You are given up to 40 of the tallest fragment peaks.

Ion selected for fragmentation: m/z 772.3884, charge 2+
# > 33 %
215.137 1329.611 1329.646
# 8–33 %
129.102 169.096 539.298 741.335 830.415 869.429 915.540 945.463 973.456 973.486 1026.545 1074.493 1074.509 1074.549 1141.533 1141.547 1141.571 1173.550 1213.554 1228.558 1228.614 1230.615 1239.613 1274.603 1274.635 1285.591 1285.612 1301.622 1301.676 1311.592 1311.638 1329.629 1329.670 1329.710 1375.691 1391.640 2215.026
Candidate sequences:
  APTTVEDRVGDSTPV, 0.99
Mods: none
Elemental formula: C64H106N18O26
Theoretical neutral mass: 1542.7526 Da
Precursor mass error: +6.3 ppm
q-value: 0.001
Order not shown by the fragments: A1-P2, R8-G10, P14-V15
Fragment annotation:
215.137 y2
830.415 y8
945.463 y9
1074.509 y10
1173.550 y11
1274.635 y12
1375.691 y13
169.096 b2
1026.545 b10
1141.547 b11
1228.558 b12
1329.629 b13
1311.638 b13-H2O
1301.622 a13

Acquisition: Organism of origin: Homo sapiens. The peptides were analyzed without enzymatic digestion. Instrument | TripleTOF 5600.